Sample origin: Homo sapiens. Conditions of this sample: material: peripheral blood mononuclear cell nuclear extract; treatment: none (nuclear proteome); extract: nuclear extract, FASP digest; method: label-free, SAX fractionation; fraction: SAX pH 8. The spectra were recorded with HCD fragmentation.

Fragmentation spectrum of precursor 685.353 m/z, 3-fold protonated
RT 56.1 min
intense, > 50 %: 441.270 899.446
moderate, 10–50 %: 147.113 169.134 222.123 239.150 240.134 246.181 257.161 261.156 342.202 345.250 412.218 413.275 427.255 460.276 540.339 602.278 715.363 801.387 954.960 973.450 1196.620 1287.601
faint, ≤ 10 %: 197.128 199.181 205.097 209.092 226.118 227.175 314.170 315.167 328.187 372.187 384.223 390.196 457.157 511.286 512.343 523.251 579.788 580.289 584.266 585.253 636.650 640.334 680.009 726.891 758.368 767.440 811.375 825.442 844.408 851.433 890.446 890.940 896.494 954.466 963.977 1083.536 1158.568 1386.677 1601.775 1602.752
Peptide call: KQPVSGAVEGKEELPDENK
Probability correct: 99%
Runners-up: none close
Explained intensity: 58% | Bond coverage: 12 of 18 | From protein: Caveolae-associated protein 2 (CAVIN2, O95810) | Residues: 173-191 | Taxon: Homo sapiens
Peaks accounted for:
ion	m/z
y1	147.113
PV-CO internal	169.134
PV internal	197.128
QP internal	226.118
b2-H2O	239.150
b2-NH3	240.134
b2	257.161
y2	261.156
EGK internal	315.167
y3-H2O	372.187
b8^2	384.223
y3	390.196
QPVS internal	412.218
PVSGAV internal	511.286
y10^2	579.788
y10^2 M+1	580.289
y5-H2O	584.266
y5-NH3	585.253
y5	602.278
y6	715.363
b14^2	726.891
b8	767.440
y15^2	801.387
y7	844.408
y17-H2O^2	890.446
y17-NH3^2	890.940
b9	896.494
y17^2	899.446
b18^2	954.466
y18-NH3^2	954.960
y8	973.450
y9-H2O	1083.536
y10	1158.568
y11	1287.601
y12	1386.677
y15	1601.775